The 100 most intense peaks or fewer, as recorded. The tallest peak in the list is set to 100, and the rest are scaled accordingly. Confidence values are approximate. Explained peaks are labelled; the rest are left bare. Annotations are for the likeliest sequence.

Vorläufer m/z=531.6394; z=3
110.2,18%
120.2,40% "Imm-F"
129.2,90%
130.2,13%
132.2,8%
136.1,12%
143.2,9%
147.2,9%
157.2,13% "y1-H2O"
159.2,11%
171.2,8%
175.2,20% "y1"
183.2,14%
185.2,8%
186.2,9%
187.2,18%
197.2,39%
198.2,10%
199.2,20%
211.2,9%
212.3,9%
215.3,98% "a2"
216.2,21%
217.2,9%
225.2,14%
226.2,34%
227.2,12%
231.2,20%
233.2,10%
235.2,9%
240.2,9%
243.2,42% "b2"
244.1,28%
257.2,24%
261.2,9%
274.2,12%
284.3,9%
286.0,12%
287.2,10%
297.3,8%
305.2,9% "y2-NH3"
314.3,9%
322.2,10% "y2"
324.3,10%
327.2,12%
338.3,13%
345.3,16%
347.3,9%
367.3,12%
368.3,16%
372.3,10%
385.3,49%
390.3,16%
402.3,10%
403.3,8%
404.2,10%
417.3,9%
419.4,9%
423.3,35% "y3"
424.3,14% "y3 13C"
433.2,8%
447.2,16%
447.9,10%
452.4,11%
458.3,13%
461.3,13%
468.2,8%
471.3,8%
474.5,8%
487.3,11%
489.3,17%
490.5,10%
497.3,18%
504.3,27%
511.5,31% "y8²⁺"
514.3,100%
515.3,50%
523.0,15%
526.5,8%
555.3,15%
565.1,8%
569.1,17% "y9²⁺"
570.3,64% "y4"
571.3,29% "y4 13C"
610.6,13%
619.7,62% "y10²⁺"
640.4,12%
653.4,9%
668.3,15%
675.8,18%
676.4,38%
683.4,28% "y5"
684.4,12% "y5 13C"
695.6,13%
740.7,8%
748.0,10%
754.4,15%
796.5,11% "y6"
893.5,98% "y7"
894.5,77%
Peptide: EIITDKPLLFTFR - 99%
Observed mass: 1591.896 Da
Stretches of unproven order: E1-I2

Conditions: The sample was taken from Salmonella phage SPN3US. Sample details: material: cells; medium: M9CA medium with glucose. Proteins were proteolysed with trypsin. The mass spectrometer was Orbitrap Fusion Lumos. Fragment tolerance: 0.5 m/z.